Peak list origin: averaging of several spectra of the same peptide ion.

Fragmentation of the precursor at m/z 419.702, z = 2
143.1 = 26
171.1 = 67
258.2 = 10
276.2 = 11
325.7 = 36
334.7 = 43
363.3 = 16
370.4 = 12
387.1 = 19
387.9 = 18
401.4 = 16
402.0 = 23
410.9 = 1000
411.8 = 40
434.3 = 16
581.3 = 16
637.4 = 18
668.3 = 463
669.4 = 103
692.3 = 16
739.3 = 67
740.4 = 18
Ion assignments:
143.1 a2
171.1 b2
276.2 y2
325.7 y6-H2O^2
334.7 y6^2
410.9 p-H2O^2
668.3 y6
669.4 y6+i
692.3 b7
739.3 y7
740.4 y7+i
Matches:
  VASM[Oxidation]ASEK (prob. 0.99)
Modifications: oxidation on M4; Calculated mass: 837.3902 Da; Intensity explained: 90%; Bond coverage: 4 of 7; Source protein: Ovalbumin (SERPINB14, P01012); Position in protein: 220-227

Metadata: The sample was sourced from Gallus gallus. How were the ions fragmented? By CID. Fragment m/z values are accurate only to about 0.5.